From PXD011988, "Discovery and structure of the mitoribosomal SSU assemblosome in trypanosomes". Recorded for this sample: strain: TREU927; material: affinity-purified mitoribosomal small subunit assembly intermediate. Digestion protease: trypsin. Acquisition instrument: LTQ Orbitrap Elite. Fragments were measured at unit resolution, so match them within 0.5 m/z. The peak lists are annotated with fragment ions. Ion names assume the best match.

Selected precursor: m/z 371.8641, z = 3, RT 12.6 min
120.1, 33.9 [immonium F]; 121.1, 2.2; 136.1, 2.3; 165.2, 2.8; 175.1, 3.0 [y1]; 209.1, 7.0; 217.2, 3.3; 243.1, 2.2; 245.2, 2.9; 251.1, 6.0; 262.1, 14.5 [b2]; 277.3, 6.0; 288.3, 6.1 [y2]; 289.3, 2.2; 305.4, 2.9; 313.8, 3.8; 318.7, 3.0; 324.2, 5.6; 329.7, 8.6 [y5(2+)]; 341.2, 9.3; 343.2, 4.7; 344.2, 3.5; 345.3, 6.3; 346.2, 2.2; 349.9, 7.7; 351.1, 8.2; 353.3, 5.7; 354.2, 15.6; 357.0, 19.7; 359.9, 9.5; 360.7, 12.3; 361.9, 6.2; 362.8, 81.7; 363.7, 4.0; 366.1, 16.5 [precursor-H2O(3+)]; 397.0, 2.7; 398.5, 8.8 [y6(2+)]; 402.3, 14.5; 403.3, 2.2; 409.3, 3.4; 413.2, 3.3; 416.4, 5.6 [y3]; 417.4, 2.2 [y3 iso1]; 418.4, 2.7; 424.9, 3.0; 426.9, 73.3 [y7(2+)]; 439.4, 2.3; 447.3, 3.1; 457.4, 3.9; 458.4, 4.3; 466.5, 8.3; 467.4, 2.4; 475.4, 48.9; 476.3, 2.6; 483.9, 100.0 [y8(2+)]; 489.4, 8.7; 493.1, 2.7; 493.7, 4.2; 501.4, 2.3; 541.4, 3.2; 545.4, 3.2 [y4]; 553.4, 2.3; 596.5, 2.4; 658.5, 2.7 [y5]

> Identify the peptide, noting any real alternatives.
FNGHLEQIR
Confidence in the match: 99%
Runners-up: none close

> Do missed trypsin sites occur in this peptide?
Zero.